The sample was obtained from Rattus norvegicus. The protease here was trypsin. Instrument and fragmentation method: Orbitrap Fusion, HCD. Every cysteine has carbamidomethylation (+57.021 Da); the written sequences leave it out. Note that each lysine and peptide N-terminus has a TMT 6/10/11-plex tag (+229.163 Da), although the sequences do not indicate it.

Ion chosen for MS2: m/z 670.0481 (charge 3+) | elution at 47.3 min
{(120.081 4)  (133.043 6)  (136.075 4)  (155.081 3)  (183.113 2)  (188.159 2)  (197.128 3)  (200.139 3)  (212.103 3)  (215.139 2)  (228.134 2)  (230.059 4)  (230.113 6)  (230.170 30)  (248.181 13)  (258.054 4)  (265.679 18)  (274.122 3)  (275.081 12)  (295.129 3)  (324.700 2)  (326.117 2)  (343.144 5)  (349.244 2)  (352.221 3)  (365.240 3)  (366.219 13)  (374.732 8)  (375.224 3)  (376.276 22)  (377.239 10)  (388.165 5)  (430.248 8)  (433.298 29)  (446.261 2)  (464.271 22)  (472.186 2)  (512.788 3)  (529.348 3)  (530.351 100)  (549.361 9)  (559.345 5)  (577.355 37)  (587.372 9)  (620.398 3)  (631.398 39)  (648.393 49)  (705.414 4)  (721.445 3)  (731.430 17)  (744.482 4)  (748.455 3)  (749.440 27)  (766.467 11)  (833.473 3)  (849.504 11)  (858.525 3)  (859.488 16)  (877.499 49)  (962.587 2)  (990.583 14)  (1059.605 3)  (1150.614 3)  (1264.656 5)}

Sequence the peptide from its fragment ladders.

A neutral mass of 2007.122 Da follows from the precursor at m/z 670.0481 with charge 3+.

y ions, from the C-terminus, starting at water plus a proton (19.018):
y1 376.276: +357.258 = K(+229.16)
y2 433.298: +57.022 = G
y3 530.351: +97.053 = P
y4 631.398: +101.047 = T
y5 744.482: +113.084 = L/I
y6 858.525: +114.043 = N
MH+ minus the last y ion: 1149.60 = a stretch that the mass alone does not identify

Series: b; read from: N-terminus; start: a proton (1.007):
b1 377.239: +376.232 = F with the terminal +229.16
b2 464.271: +87.032 = S
b3 577.355: +113.084 = L/I
b4 648.393: +71.038 = A
b5 749.440: +101.047 = T
b6 877.499: +128.059 = Q
b7 990.583: +113.084 = L/I
b8 1150.614: +160.031 = C(+57.02)
b9 1264.656: +114.042 = N

Spectrum assigned to FSIATQICNITPGK (calc. 2007.123 Da). The mass differences alone cannot distinguish L from I.

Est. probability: 0.99
Assignments:
120.081,imm. F
133.043,imm. C(cam)
155.081,PG internal
197.128,IT-18 internal
200.139,NI-28 internal
212.103,TQ-18 internal
215.139,IT internal
228.134,NI internal
230.113,TQ internal
230.170,tag ion
265.679,y3^2
274.122,IC internal
275.081,CN internal
349.244,a1
376.276,y1
377.239,b1
388.165,ICN internal
433.298,y2
446.261,b2-18
464.271,b2
530.351,y3
549.361,a3
559.345,b3-18
577.355,b3
620.398,a4
631.398,y4
648.393,b4
721.445,a5
731.430,b5-18
744.482,y5
749.440,b5
849.504,a6
858.525,y6
859.488,b6-18
877.499,b6
962.587,a7
990.583,b7
1150.614,b8
1264.656,b9